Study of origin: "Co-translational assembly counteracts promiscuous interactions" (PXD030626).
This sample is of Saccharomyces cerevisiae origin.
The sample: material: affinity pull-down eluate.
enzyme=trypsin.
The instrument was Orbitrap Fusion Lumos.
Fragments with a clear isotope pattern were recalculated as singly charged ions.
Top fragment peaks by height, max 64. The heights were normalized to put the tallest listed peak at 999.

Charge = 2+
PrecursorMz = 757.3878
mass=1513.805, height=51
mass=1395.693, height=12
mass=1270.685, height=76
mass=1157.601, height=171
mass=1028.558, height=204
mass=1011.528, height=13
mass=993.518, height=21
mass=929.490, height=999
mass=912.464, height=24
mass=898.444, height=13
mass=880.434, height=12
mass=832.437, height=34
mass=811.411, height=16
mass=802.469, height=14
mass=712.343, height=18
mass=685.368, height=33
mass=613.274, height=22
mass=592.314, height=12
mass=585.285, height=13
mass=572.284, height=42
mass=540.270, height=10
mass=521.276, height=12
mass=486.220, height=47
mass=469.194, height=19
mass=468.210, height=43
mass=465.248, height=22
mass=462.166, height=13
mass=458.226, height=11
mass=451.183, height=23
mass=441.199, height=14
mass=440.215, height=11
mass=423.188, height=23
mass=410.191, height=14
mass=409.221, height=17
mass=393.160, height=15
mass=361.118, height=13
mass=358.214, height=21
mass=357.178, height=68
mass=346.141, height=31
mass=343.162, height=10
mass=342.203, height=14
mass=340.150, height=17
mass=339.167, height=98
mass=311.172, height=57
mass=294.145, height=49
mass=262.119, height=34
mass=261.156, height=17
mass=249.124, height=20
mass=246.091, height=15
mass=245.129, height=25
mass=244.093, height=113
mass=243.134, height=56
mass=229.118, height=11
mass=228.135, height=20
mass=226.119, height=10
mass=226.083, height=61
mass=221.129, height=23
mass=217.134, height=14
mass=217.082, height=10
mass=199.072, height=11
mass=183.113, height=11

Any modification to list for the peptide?
Negative.

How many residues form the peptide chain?
It has 12 residues.

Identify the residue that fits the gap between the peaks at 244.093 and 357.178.
Gap: 113.085 | Match: leucine or isoleucine (L/I) | Residue mass: 113.084

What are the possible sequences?
ENLEVPFIYAYR (0.99)

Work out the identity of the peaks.
409.221 = y3, 572.284 = y4, 685.368 = y5, 832.437 = y6, 929.490 = y7, 465.248 = y7(2+), 1028.558 = y8, 1157.601 = y9, 1270.685 = y10, 244.093 = b2, 357.178 = b3, 486.220 = b4, 585.285 = b5, 912.464 = y7-NH3, 1011.528 = y8-NH3, 226.083 = b2-H2O, 339.167 = b3-H2O, 340.150 = b3-NH3, 468.210 = b4-H2O, 469.194 = b4-NH3, 458.226 = a4, 217.134 = internal PF-CO, 228.135 = internal NL, 229.118 = internal EV, 243.134 = internal LE, 245.129 = internal PF, 342.203 = internal LEV, 358.214 = internal PFI, 521.276 = internal PFIY, 592.314 = internal PFIYA